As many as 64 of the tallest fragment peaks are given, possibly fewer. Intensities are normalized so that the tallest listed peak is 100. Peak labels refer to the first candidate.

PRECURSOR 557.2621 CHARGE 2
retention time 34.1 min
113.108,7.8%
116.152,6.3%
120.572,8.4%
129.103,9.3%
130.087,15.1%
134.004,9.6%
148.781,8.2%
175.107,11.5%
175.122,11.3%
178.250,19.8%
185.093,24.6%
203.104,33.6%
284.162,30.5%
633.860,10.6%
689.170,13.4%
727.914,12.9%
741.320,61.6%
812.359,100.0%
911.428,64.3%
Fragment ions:
  175.11 a2
  175.12 y1
  185.09 b2-H2O
  203.10 b2
  284.16 b3-H2O
  741.32 y6
  812.36 y7
  911.43 y8
Matches:
1) TTVASNYSDR: 0.90
PTMs: none
Molecular formula: C45H72N14O19
Theoretical neutral mass: 1112.5098 Da
Precursor error: -0.2 ppm
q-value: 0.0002
From protein: CCR4-NOT transcription complex subunit let-711 (let-711, Q20937)

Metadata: Species of origin: Caenorhabditis elegans. The sample: material: whole body; genotype: wild type; treatment: Pseudomonas lurida MYb11; time: 12 h post L4 (young adult); medium: peptone-free medium plates. Proteins were subjected to digestion with trypsin. Fragment spectra were generated by HCD and measured on Orbitrap Fusion Lumos.